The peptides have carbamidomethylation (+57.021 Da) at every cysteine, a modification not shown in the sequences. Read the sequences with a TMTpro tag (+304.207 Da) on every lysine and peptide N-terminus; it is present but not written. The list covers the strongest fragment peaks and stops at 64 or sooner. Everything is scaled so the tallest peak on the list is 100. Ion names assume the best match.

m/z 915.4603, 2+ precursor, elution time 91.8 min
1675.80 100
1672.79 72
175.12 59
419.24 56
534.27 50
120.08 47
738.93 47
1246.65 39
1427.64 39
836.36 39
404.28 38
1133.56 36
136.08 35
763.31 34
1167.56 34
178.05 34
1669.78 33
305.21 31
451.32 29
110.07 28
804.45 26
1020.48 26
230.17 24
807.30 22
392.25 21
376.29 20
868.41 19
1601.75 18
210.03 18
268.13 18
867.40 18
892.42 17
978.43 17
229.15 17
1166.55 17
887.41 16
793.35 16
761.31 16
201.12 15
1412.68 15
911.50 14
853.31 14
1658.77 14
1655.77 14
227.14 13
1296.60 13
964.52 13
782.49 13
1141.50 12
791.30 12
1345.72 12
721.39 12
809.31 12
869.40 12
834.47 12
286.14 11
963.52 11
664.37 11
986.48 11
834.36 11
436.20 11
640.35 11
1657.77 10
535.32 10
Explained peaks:
- y1, 175.12
- y3, 419.24
- y4, 534.27
- y7, 867.40
- y10, 1166.55
- b1, 404.28
- b2, 535.32
- b3, 664.37
- b4, 721.39
- b5, 834.47
- b6, 963.52
- y8-H2O, 978.43
- a1, 376.29
- Imm-F, 120.08
- whole tag, 305.21
- y7 13C, 868.41
- b6 13C, 964.52
Matches:
  VMEGLEAFDDLMR	secure, 99%
Formula: C73[13C]7H129N17[15N]2O25S2; Mass error: +2.0 ppm; Intensity explained: 29%; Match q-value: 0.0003; Source protein: Prostaglandin E synthase 2 (Ptges2, Q8BWM0); Protein positions: 342-354; Precursor neutral mass: 1828.906 Da; Residues whose order the peaks leave open: A7-D9, L11-M12

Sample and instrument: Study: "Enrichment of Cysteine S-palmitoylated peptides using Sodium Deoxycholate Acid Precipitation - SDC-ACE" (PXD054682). The study's record names Acyrthosiphon pisum and Mus musculus. Conditions of this sample: material: tissue membrane protein fraction (pooled TMT mix of six tissues); tmt channels: kidney, heart, brain, liver, brown adipose tissue, white adipose tissue (2 replicates each), tissue mixture; extract: SDC-ACE enriched de-palmitoylated peptides; method: TMTpro labelling, high pH RP fractionation, Orbitrap Exploris 480, HCD; fraction: high pH fraction 05. Proteolysis: trypsin. MS2 fragmentation method: HCD.